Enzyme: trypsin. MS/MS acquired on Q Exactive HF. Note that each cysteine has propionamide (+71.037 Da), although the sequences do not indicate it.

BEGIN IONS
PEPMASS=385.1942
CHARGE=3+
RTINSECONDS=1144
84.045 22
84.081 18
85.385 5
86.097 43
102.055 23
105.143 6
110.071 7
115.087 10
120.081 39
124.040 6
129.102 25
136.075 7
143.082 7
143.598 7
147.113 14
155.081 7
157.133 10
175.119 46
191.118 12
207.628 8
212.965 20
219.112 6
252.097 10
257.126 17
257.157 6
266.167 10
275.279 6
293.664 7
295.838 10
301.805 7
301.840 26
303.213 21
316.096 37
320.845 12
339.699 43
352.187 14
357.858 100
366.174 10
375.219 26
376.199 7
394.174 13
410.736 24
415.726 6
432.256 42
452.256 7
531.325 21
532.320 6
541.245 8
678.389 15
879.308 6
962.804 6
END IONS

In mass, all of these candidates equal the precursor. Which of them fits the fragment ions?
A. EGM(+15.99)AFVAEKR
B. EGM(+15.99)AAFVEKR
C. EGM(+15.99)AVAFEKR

Choose B, EGM(+15.99)AAFVEKR.

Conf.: near certain, 99%
Ions assigned:
immonium E-H2O	84.05
immonium K-NH3	84.08
a1	102.06
internal AA-CO	115.09
immonium F	120.08
internal AA	143.08
y2-NH3²⁺	143.60
y1	175.12
internal AF-CO	191.12
y3-H2O²⁺	207.63
internal AF	219.11
y4-H2O²⁺	257.16
y4²⁺	266.17
y2	303.21
b3-H2O	316.10
y5²⁺	339.70
y6²⁺	375.22
y7²⁺	410.74
y3	432.26
y4	531.33
y5	678.39